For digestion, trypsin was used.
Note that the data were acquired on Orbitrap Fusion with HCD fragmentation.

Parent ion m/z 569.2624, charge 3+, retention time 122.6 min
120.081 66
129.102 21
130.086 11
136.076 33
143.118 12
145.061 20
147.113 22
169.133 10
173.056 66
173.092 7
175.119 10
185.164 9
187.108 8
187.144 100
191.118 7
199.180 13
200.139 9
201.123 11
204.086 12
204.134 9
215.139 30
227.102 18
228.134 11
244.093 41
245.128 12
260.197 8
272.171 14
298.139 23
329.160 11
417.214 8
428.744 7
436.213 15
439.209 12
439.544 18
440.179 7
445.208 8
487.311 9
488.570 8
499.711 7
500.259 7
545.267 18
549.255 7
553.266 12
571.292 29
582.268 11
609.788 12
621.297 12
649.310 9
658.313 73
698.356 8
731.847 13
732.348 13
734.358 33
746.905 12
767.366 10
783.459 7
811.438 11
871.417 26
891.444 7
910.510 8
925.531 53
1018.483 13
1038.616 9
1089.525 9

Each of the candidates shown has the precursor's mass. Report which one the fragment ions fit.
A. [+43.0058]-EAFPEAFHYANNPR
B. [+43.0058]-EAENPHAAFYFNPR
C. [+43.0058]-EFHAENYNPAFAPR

Option A, [+43.0058]-EAFPEAFHYANNPR. b and y ion matches: 16 for A, 6 for B and 4 for C.

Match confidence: 0.90
Identified fragments:
175.119 y1
272.171 y2
500.259 y4
571.292 y5
734.358 y6
871.417 y7
436.213 y7 2+
1018.483 y8
1089.525 y9
545.267 y9 2+
609.788 y10 2+
658.313 y11 2+
439.209 y11 3+
731.847 y12 2+
767.366 y13 2+
173.056 b1
244.093 b2
649.310 y11-H2O 2+
145.061 a1
227.102 int(PE)
245.128 int(FP)
298.139 int(PEA)
445.208 int(AFPE)
582.268 int(PEAFH)
120.081 imm(F)
136.076 imm(Y)
439.544 y11 3+ isotope
732.348 y12 2+ isotope